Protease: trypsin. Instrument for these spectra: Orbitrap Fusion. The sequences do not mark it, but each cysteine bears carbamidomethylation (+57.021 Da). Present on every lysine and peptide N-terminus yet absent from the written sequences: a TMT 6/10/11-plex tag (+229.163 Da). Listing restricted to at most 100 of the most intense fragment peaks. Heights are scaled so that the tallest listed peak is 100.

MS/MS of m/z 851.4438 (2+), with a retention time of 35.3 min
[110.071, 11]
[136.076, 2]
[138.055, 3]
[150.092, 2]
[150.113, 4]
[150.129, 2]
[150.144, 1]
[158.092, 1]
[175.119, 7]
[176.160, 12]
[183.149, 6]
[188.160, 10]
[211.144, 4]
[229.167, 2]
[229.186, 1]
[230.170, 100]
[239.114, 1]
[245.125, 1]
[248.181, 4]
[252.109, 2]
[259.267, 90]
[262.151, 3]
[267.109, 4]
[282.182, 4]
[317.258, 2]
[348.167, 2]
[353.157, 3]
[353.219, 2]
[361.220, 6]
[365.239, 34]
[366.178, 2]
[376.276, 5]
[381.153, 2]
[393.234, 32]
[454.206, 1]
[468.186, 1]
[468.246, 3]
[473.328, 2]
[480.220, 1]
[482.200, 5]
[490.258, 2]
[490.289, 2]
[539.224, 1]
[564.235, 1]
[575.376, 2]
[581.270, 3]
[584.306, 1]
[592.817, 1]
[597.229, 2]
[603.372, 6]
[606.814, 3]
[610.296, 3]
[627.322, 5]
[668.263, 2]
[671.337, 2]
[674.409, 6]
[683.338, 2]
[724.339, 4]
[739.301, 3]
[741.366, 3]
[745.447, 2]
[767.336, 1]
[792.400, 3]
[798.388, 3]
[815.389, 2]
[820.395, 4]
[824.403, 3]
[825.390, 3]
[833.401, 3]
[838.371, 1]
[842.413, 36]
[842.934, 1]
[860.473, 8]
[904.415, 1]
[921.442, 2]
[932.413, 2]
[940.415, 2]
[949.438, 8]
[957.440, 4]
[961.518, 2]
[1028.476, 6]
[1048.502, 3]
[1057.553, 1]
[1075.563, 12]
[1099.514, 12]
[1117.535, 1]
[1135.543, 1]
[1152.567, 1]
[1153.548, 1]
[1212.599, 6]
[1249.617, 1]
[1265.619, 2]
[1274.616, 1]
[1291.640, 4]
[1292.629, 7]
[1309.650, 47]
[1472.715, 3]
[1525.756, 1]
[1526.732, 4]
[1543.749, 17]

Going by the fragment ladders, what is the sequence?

The precursor is at m/z 851.4438, its charge is 2+, and its neutral mass is 1700.873 Da.

y ladder as read from the C-terminus, with water plus a proton (19.018) as the base:
y1 175.119: +156.101 = R
y2 262.151: +87.032 = S
y3 361.220: +99.069 = V
y4 490.258: +129.038 = E
y5 627.322: +137.064 = H
y6 741.366: +114.044 = N
y7 842.413: +101.047 = T
y8 957.440: +115.027 = D
y9 1028.476: +71.036 = A
y10 1099.514: +71.038 = A
y12 1309.650: +210.136 = a gap that may be L/I + P (this step gives no order)
From the final y ion to the whole peptide (MH+): 392.23 = Y with the terminal +229.16

The b series goes from the N-terminus, and its starting value is a proton (1.007):
b1 393.234: +392.227 = Y with the terminal +229.16
b2 490.289: +97.055 = P
b3 603.372: +113.083 = L/I
b4 674.409: +71.037 = A
b5 745.447: +71.038 = A
b6 860.473: +115.026 = D
b7 961.518: +101.045 = T
b8 1075.563: +114.045 = N

The peptide YPLAADTNHEVSR is the match, with a theoretical mass of 1700.868 Da. The mass differences alone cannot distinguish L from I.

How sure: 0.99
Fragment annotation: [(230.170, "tag ion"), (1309.650, "y12"), (842.413, "y7"), (365.239, "a1"), (393.234, "b1"), (1099.514, "y10"), (1075.563, "b8"), (110.071, "imm. H"), (860.473, "b6"), (175.119, "y1"), (1292.629, "y12-17"), (361.220, "y3"), (1028.476, "y9"), (674.409, "b4"), (603.372, "b3"), (183.149, "int. PL-28"), (627.322, "y5"), (482.200, "int. TNHE"), (282.182, "int. PLA"), (1291.640, "y12-18"), (957.440, "y8"), (267.109, "int. HE"), (211.144, "int. PL"), (724.339, "y6-17"), (825.390, "y7-17"), (606.814, "b9^2"), (824.403, "y7-18"), (610.296, "y5-17"), (353.157, "int. TNH"), (468.246, "int. PLAAD"), (741.366, "y6"), (262.151, "y2"), (671.337, "b10^2"), (745.447, "b5"), (575.376, "a3"), (940.415, "y8-17"), (961.518, "b7"), (252.109, "int. NH"), (381.153, "int. NHE"), (490.289, "b2"), (136.076, "imm. Y"), (348.167, "int. HEV-18"), (353.219, "int. PLAA"), (490.258, "y4"), (366.178, "int. HEV"), (1057.553, "b8-18"), (158.092, "y1-17"), (245.125, "y2-17"), (239.114, "int. HE-28"), (480.220, "int. NHEV"), (468.186, "int. DTNH"), (842.934, "prec-17^2")]